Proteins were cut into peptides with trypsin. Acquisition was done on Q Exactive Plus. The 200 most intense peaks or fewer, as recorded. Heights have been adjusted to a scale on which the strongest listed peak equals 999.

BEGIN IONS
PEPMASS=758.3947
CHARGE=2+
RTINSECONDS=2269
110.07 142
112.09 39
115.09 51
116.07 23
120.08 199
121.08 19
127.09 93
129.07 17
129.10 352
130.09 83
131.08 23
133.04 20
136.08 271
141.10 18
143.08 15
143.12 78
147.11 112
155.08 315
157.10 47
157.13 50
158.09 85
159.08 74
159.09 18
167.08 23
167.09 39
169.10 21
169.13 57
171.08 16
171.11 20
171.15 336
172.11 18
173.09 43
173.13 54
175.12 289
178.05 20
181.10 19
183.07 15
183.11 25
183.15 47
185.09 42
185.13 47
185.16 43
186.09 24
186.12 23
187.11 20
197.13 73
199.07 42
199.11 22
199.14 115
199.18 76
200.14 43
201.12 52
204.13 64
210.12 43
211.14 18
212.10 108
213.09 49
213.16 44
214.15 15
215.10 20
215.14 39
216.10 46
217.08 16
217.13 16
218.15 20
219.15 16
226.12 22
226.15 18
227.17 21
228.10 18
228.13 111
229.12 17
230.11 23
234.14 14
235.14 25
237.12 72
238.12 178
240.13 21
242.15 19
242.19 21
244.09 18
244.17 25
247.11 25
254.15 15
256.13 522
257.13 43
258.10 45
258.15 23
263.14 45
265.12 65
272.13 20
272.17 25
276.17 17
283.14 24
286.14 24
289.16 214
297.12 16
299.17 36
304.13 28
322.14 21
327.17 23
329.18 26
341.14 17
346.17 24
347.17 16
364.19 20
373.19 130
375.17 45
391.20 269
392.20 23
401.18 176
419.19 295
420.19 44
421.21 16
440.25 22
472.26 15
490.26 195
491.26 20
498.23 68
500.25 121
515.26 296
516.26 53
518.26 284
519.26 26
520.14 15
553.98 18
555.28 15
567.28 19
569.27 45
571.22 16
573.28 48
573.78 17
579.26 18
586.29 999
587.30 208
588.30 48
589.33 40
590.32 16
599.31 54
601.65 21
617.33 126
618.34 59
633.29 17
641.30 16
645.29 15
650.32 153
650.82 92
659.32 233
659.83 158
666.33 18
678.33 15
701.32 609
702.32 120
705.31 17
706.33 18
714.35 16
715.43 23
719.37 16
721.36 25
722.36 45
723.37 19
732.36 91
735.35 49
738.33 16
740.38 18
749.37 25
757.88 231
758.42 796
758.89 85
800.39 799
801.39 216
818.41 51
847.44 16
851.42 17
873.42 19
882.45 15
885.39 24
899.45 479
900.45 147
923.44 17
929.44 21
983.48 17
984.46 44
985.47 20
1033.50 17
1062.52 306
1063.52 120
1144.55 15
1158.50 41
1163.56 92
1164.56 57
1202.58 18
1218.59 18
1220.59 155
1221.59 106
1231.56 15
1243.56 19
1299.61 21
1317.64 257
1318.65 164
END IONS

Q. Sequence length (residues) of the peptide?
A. 14 amino acid residues.

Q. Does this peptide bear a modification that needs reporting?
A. No.

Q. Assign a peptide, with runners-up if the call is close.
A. VVPGTYVVDAPENR
Probability: 99%

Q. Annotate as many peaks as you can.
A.
  112.09 imm. R-NH3
  127.09 int(PG-CO)
  131.08 int(GT-CO)
  136.08 imm. Y
  141.10 int(AP-CO)
  155.08 int(PG)
  158.09 y1-NH3
  159.08 int(GT)
  169.10 int(AP)
  169.13 int(VP-CO)
  171.15 a2
  175.12 y1
  187.11 int(VD-CO)
  197.13 int(VP)
  199.14 b2
  215.10 int(VD)
  216.10 int(EN-CO)
  235.14 int(YV-CO)
  237.12 int(TY-CO)
  238.12 int(PGT-H2O)
  244.09 int(EN)
  247.11 int(TY-H2O)
  254.15 int(VPG)
  256.13 int(PGT)
  257.13 int(PGT) isotope
  263.14 int(YV)
  265.12 int(TY)
  272.13 y2-NH3
  286.14 int(VDA)
  289.16 y2
  304.13 int(GTY-H2O)
  322.14 int(GTY)
  341.14 int(PEN)
  346.17 int(TYV-H2O)
  364.19 int(TYV)
  401.18 y3-NH3
  419.19 int(PGTY)
  420.19 int(PGTY) isotope
  421.21 int(GTYV)
  498.23 y4-NH3
  515.26 y4
  516.26 y4 isotope
  518.26 int(PGTYV)
  519.26 int(PGTYV) isotope
  569.27 y5-NH3
  573.28 y10-H2O++
  573.78 y10-H2O++ isotope
  586.29 y5
  587.30 y5 isotope
  588.30 y5 2nd isotope
  589.33 a6
  599.31 b6-H2O
  617.33 b6
  650.32 y12-H2O++
  650.82 y12-H2O++ isotope
  659.32 y12++
  659.83 y12++ isotope
  701.32 y6
  702.32 y6 isotope
  800.39 y7
  801.39 y7 isotope
  899.45 y8
  900.45 y8 isotope
  1062.52 y9
  1063.52 y9 isotope
  1163.56 y10
  1164.56 y10 isotope
  1202.58 y11-H2O
  1220.59 y11
  1221.59 y11 isotope
  1317.64 y12
  1318.65 y12 isotope

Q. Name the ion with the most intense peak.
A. For m/z 586.29, the assignment is y5: the last 5 residues (APENR), charge 1+.